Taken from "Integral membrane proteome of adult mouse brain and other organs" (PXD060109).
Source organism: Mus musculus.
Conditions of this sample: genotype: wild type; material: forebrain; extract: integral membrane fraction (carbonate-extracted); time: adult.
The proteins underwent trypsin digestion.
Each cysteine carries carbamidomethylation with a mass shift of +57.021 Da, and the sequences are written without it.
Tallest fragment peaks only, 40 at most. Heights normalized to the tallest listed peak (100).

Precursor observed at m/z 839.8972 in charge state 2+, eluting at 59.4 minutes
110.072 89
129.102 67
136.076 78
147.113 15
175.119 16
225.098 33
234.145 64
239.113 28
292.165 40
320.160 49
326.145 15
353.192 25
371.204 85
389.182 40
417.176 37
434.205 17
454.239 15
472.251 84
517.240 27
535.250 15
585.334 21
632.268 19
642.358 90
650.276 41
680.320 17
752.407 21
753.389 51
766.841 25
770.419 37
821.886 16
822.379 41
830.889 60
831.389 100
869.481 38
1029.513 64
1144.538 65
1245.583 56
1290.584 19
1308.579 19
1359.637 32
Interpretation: [Formyl]-KYNTDCVQGLTHSK
Posterior probability: 75%
Next best: K[Formyl]YNTDCVQGLTHSK (confidence 10%)
The doubt is over which residue is modified.
Taxon: Mus musculus
Observed mass: 1677.780 Da
Identified fragments (top candidate): Imm-H 110.07; a1 129.10; Imm-Y 136.08; y1 147.11; internal-HS 225.10; y2 234.15; internal-TH 239.11; a2 292.17; b2 320.16; internal-THS 326.15; y3-H2O 353.19; y3 371.20; b3-NH3 417.18; b3 434.21; y4-H2O 454.24; y4 472.25; b4-H2O 517.24; b4 535.25; y5 585.33; b5-H2O 632.27; y6 642.36; b5 650.28; y12^2+ 680.32; y7-H2O 752.41; y7-NH3 753.39; b13^2+ 766.84; y7 770.42; precursor-H2O^2+ 830.89; precursor-NH3^2+ 831.39; y8 869.48; y9 1029.51; y10 1144.54; y11 1245.58; b11-H2O 1290.58; b11 1308.58; y12 1359.64